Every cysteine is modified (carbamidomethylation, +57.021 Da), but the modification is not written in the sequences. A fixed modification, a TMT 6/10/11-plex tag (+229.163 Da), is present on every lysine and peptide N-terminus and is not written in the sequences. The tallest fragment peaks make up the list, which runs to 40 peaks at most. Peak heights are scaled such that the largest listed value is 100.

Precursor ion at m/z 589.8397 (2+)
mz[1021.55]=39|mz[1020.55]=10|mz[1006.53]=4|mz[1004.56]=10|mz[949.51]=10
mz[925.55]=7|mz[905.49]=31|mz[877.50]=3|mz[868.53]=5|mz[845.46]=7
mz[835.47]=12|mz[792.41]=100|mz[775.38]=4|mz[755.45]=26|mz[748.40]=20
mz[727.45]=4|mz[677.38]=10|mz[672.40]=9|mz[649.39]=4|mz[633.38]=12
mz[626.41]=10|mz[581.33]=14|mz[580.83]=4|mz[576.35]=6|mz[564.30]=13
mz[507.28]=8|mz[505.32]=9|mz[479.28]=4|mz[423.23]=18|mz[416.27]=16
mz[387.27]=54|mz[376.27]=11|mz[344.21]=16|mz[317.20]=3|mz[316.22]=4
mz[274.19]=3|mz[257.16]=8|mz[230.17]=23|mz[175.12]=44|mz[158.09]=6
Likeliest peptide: NYGLDLVR (confidence 99%)
Modifications: only the fixed ones | Error: -0.8 ppm | Share of listed intensity explained: 64% | Bonds covered: 7 of 7 | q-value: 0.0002
Annotation: y1-NH3 158.09; y1 175.12; whole tag 230.17; y2-NH3 257.16; y2 274.19; a1 316.22; b1 344.21; y3 387.27; a2 479.28; b2 507.28; b3 564.30; prec-H2O++ 580.83; prec-NH3++ 581.33; a4 649.39; y6 672.40; b4 677.38; b5-NH3 775.38; b5 792.41; y7 835.47; a6 877.50; b6 905.49; b7 1004.56

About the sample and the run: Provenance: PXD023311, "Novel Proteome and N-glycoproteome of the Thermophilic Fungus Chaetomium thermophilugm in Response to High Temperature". The sample comes from Thermochaetoides thermophila. Conditions of this sample: strain: CGMCC 3.17990; material: mycelium; medium: CCM medium; time: 3 days growth; temperature: 30, 50 and 55 °C mixed in one TMT set; fraction: 10. The protease used was trypsin. Note that the data were acquired on Q Exactive Plus with HCD fragmentation.